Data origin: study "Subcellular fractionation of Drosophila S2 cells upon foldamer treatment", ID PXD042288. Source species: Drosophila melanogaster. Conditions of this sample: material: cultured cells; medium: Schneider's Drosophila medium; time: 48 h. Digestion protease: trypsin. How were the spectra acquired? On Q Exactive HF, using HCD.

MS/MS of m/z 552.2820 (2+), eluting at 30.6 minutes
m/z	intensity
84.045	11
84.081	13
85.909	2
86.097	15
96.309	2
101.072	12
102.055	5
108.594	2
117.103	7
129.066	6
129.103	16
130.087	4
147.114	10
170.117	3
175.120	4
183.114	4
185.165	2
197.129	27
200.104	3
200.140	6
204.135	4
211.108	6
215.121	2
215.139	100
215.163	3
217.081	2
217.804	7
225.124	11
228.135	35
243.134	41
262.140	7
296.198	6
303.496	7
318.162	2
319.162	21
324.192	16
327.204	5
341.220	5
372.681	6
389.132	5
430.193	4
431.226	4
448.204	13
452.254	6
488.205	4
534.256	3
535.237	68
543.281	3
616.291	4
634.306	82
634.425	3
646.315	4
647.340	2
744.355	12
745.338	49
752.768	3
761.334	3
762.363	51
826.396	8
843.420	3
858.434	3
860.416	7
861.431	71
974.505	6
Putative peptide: EIVQVSEGDK - 99%
Modified residues: none | Formula: C46H78N12O19 | Monoisotopic mass: 1102.5506 Da | Error: -1.1 ppm | Intensity explained: 83% | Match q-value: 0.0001 | Precursor neutral mass: 1102.549 Da | Residues the ladder does not order: E1-I2
Fragment annotation:
mz,ion
147.11,y1
262.14,y2
319.16,y3
448.20,y4
535.24,y5
634.31,y6
762.36,y7
861.43,y8
243.13,b2
129.10,y1-H2O
130.09,y1-NH3
430.19,y4-H2O
616.29,y6-H2O
744.36,y7-H2O
745.34,y7-NH3
372.68,y7-H2O++
843.42,y8-H2O
225.12,b2-H2O
324.19,b3-H2O
452.25,b4-H2O
102.06,a1
215.14,a2
543.28,p-H2O++
200.14,internal VQ-CO
217.08,internal SE
228.14,internal VQ
327.20,internal VQV
341.22,internal IVQ
389.13,internal SEGD
84.05,imm E-H2O
84.08,imm K-NH3
86.10,imm L/I
101.07,imm Q